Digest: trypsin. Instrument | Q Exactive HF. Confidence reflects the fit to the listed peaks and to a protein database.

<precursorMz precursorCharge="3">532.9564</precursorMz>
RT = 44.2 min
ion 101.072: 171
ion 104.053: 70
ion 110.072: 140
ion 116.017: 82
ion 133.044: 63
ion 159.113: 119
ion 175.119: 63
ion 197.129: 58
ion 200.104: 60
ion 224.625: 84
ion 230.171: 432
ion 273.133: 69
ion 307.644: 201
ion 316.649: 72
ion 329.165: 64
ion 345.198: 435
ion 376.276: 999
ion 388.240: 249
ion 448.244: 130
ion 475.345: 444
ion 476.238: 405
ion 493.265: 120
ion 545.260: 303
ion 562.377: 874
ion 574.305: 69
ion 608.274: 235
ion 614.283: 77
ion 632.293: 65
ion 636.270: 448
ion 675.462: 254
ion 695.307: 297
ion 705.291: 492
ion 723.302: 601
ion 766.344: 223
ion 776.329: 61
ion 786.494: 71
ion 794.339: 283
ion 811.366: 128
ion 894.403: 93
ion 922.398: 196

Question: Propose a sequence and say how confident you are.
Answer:
1. (+229.16)-DMC(+57.02)SAQLSVK(+229.16) | 99%

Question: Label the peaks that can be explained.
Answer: 376.28 = y1; 475.35 = y2; 562.38 = y3; 675.46 = y4; 345.20 = b1; 476.24 = b2; 636.27 = b3; 723.30 = b4; 794.34 = b5; 922.40 = b6; 786.49 = y5-NH3; 705.29 = b4-H2O; 776.33 = b5-H2O; 448.24 = a2; 608.27 = a3; 695.31 = a4; 766.34 = a5; 894.40 = a6; 200.10 = internal AQ; 101.07 = immonium Q; 104.05 = immonium M; 133.04 = immonium C(cam); 230.17 = cleaved tag

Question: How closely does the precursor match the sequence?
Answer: The error is +3.6 ppm relative to the theoretical m/z of 532.9545.

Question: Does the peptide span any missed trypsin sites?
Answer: No missed cleavages.

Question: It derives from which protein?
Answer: Titin (Ttn, A2ASS6), residues 7240 to 7249.

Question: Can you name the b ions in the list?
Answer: b1, b2, b3, b4, b5 and b6.